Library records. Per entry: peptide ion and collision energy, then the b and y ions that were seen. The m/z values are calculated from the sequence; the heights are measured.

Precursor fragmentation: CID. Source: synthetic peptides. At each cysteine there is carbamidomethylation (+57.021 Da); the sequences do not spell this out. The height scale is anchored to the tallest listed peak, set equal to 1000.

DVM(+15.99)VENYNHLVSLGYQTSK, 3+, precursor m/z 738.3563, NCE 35
215.103 = 7 b2
232.129 = 3 y4^2
234.145 = 17 y2
335.193 = 30 y3
342.172 = 12 y6^2
362.138 = 159 b3
398.714 = 23 y7^2
442.230 = 61 y8^2
461.206 = 99 b4
463.251 = 54 y4
548.306 = 7 y10^2
559.732 = 84 b9^2
590.249 = 96 b5
616.274 = 258 b10^2
616.835 = 258 y11^2
626.314 = 256 y5
665.808 = 489 b11^2
673.857 = 128 y12^2
683.336 = 700 y6
704.292 = 66 b6
709.324 = 210 b12^2
755.388 = 79 y13^2
765.867 = 232 b13^2
794.377 = 229 b14^2
796.420 = 131 y7
812.410 = 152 y14^2
875.909 = 56 b15^2
876.931 = 423 y15^2
883.452 = 759 y8
926.465 = 708 y16^2
939.938 = 56 b16^2
981.398 = 26 b8
982.520 = 105 y9
990.462 = 99 b17^2
999.983 = 1000 y17^2
1033.978 = 47 b18^2
1049.517 = 12 y18^2
1095.604 = 35 y10
1118.457 = 7 b9
1231.541 = 66 b10
1232.663 = 22 y11
1330.610 = 54 b11
1346.706 = 8 y12
1417.642 = 7 b12
1530.726 = 7 b13
1587.747 = 1 b14

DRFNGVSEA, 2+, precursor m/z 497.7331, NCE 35
219.098 = 84 y2
267.127 = 3 b4^2
272.135 = 47 b2
306.130 = 550 y3
345.172 = 40 b6^2
388.688 = 38 b7^2
405.198 = 50 y4
419.204 = 55 b3
440.220 = 21 y8^2
453.209 = 793 b8^2
462.219 = 144 y5
533.247 = 79 b4
576.262 = 21 y6
590.268 = 29 b5
689.337 = 1000 b6
723.331 = 61 y7
776.369 = 278 b7
879.432 = 3 y8
905.411 = 92 b8

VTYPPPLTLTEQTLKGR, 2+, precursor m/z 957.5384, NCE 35
360.235 = 4 y3
364.187 = 3 b3
461.239 = 6 b4
473.319 = 6 y4
523.304 = 1 y9^2
558.292 = 3 b5
573.828 = 3 y10^2
574.367 = 7 y5
630.370 = 4 y11^2
655.345 = 4 b6
678.896 = 53 y12^2
702.426 = 9 y6
727.422 = 28 y13^2
768.429 = 12 b7
775.949 = 1000 y14^2
831.468 = 9 y7
857.480 = 180 y15^2
869.477 = 9 b8
870.483 = 5 b16^2
932.516 = 26 y8
982.561 = 3 b9
1045.600 = 20 y9
1083.609 = 2 b10
1146.648 = 16 y10
1212.651 = 3 b11
1259.732 = 3 y11
1340.710 = 4 b12
1356.785 = 22 y12
1441.757 = 2 b13
1453.837 = 47 y13
1550.890 = 24 y14
1554.841 = 4 b14
1682.936 = 2 b15
1713.953 = 1 y15
1739.958 = 2 b16

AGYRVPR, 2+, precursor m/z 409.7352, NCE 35
129.066 = 222 b2
175.119 = 521 y1
224.619 = 6 b4^2
264.174 = 87 y4^2
272.172 = 962 y2
274.153 = 86 b5^2
292.129 = 154 b3
322.679 = 296 b6^2
345.706 = 302 y5^2
371.240 = 1000 y3
374.217 = 240 y6^2
448.230 = 679 b4
527.341 = 365 y4
547.299 = 760 b5
644.352 = 280 b6
690.405 = 464 y5
747.426 = 17 y6

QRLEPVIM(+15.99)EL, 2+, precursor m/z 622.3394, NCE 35
261.145 = 125 y2
285.167 = 34 b2
362.211 = 6 b6^2
398.251 = 33 b3
408.180 = 550 y3
418.753 = 19 b7^2
492.271 = 407 b8^2
521.264 = 323 y4
527.294 = 939 b4
556.792 = 1000 b9^2
558.310 = 14 y9^2
624.346 = 1 b5
717.385 = 848 y6
723.415 = 460 b6
836.499 = 846 b7
846.428 = 24 y7
959.512 = 33 y8
983.534 = 343 b8
1112.577 = 27 b9
1115.613 = 2 y9

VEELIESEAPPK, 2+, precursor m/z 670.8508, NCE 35
229.118 = 52 b2
244.166 = 65 y2
314.669 = 1 y6^2
341.218 = 879 y3
358.161 = 64 b3
412.255 = 121 y4
435.732 = 3 y8^2
471.245 = 128 b4
492.274 = 1 y9^2
541.298 = 55 y5
556.795 = 62 y10^2
584.329 = 159 b5
621.317 = 14 y11^2
628.330 = 173 y6
713.372 = 100 b6
757.373 = 409 y7
800.404 = 38 b7
870.457 = 260 y8
929.446 = 104 b8
983.541 = 148 y9
1000.483 = 1000 b9
1097.536 = 21 b10
1112.583 = 191 y10
1194.589 = 4 b11
1241.626 = 5 y11

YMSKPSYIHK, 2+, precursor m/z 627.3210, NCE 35
284.172 = 57 y2
295.111 = 91 b2
304.149 = 2 b5^2
324.179 = 5 y5^2
372.706 = 5 y6^2
382.143 = 115 b3
397.256 = 39 y3
429.197 = 8 b7^2
436.753 = 34 y7^2
480.269 = 218 y8^2
510.238 = 50 b4
545.789 = 136 y9^2
554.268 = 264 b9^2
560.319 = 33 y4
607.291 = 45 b5
647.351 = 19 y5
694.323 = 18 b6
744.404 = 1000 y6
857.386 = 47 b7
872.499 = 99 y7
959.531 = 440 y8
970.470 = 266 b8
1090.571 = 30 y9
1107.529 = 273 b9